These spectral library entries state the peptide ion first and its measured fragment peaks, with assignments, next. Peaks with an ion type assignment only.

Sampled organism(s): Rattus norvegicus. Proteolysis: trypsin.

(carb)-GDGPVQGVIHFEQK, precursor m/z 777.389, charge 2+
101.035 11 b1
101.071 20 Imm-Q
102.055 16 Imm-E
110.071 47 Imm-H
120.081 100 Imm-F
129.102 44 y1-H2O
130.086 28 y1-NH3
147.112 42 y1
216.061 28 b2
254.149 11 int(GPV)
257.160 15 y2-H2O
258.144 18 y2-NH3
270.108 11 int(DGP)
273.082 51 b3
275.171 12 y2
325.186 13 int(PVQ)
370.135 13 b4
386.202 18 y3-H2O
407.240 12 int(GVIH)
414.174 9 int(HFE)
551.281 20 y4
688.339 28 y5
801.421 18 y6
957.510 23 y8
1068.546 20 y9-NH3
1085.566 12 y9
Probability: 90%

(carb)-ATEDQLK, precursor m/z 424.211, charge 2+
101.071 42 Imm-Q
102.055 39 Imm-E
115.050 84 b1
129.102 100 y1-H2O
130.086 69 y1-NH3
147.112 98 y1
198.087 11 b2-H2O
242.185 10 y2-H2O
260.196 58 y2
327.128 9 b3-H2O
346.123 16 int(TED)
355.124 39 int(EDQ-H2O)
370.244 16 y3-H2O
371.227 39 y3-NH3
373.134 41 int(EDQ)
388.254 24 y3
474.182 15 int(TEDQ)
503.281 69 y4
614.313 24 y5-H2O
632.322 54 y5
733.371 33 y6
Probability: 90%